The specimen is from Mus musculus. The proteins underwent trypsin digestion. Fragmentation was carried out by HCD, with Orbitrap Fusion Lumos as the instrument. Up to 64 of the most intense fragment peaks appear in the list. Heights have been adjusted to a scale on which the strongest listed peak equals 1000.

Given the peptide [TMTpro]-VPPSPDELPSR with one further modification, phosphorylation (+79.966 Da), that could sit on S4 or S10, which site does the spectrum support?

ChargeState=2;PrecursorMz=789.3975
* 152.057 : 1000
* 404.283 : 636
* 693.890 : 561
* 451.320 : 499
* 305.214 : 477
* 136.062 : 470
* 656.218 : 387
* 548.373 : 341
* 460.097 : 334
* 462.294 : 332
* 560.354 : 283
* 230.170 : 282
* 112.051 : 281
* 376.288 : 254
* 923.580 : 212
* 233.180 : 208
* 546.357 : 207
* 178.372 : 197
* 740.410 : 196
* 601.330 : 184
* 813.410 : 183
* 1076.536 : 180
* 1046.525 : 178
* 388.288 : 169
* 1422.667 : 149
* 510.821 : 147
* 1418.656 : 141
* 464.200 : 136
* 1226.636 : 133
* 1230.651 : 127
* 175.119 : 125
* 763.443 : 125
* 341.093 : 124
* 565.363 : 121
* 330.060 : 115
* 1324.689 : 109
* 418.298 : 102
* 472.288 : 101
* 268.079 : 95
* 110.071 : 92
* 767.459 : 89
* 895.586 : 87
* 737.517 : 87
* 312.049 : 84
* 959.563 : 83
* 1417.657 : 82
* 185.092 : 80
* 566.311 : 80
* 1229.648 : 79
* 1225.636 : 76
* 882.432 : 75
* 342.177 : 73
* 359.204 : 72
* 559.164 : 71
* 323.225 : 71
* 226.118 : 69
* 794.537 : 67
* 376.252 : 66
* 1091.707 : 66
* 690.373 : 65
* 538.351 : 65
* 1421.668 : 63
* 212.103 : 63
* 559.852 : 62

The evidence from y4+ at 472.288, y5+ at 601.330 and y7+ at 813.410 fits S4 and not S10. Localized to S4: [TMTpro]-VPPS[Phospho]PDELPSR.

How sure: 99%
Fragment assignments:
404.283	b1+
305.214	tag ion
376.288	a1+
740.410	prec-H3PO4++
601.330	y5+
813.410	y7+
1076.536	y10-H3PO4+
175.119	y1+
472.288	y4+
882.432	y8-H3PO4+
342.177	y3-NH3+
359.204	y3+